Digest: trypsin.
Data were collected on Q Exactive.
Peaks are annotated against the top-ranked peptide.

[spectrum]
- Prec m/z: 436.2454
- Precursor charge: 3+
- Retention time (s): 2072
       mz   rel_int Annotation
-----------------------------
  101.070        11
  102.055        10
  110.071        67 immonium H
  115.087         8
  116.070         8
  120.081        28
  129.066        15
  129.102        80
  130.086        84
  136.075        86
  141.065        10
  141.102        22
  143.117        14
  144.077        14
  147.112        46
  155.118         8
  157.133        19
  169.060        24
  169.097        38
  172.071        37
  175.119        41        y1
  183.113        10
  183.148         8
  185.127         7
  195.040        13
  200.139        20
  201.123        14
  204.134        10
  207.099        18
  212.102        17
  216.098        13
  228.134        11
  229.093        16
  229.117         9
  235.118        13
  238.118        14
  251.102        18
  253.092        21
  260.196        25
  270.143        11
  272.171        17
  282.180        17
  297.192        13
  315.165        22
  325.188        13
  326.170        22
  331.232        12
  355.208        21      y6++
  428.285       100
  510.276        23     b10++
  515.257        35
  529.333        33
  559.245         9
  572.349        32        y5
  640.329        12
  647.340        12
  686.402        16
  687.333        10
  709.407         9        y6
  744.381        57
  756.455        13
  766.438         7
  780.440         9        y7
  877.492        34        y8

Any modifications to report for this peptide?
None.

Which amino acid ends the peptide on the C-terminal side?
It is arginine (R).

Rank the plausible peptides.
TTNIPAHNIGIR
Match confidence: 99%
Further peaks fit a co-eluting peptide: NGGLTPALK (2+), giving 147.11 [y1], 172.07 [b2], 229.09 [b3], 260.20 [y2], 331.23 [y3], 428.29 [y4], 529.33 [y5], 756.46 [y8]